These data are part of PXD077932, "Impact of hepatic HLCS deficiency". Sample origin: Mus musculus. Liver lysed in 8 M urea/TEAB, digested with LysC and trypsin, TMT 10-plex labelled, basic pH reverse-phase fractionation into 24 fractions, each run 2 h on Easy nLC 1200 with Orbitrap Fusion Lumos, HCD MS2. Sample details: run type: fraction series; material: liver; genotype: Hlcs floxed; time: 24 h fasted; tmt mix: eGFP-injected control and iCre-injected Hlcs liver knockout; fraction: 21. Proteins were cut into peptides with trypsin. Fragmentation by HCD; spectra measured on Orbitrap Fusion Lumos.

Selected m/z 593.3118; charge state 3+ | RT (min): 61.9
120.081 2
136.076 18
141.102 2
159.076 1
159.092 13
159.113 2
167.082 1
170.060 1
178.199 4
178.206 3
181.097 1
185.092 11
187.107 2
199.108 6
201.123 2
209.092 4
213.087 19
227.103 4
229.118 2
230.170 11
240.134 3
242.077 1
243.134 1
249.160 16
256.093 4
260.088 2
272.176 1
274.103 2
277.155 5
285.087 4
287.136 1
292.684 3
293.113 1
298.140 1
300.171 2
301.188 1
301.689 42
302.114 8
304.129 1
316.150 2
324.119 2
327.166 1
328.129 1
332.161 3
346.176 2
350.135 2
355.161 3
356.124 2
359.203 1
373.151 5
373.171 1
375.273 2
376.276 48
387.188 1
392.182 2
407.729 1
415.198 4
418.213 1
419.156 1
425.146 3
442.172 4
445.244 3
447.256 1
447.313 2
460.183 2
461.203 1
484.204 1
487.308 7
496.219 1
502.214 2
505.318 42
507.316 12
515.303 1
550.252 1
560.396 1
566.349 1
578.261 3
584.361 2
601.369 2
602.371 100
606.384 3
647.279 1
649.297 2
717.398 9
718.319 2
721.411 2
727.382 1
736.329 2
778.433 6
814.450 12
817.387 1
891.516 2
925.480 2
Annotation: intact tag at 230.170, b3-H2O+ at 242.077, b3+ at 260.088, b4-H2O+ at 355.161, b4+ at 373.171, y1+ at 376.276, b5-H2O+ at 484.204, b5+ at 502.214, y2+ at 507.316, y3+ at 606.384, y4+ at 721.411, y5+ at 778.433, y6+ at 891.516
Shortlist:
#1 DGSLEVTGQLGDVMK(tmt), very high, 99%
Elemental formula: C72[13C]4H129N18[15N]O27S | Monoisotopic mass: 1776.9131 Da | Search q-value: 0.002 | Source protein: Lon protease homolog, mitochondrial (Lonp1, Q8CGK3) | Position in protein: 786-800 | Neutral mass: 1776.914 Da | Order not shown by the fragments: D1-S3, V6-Q9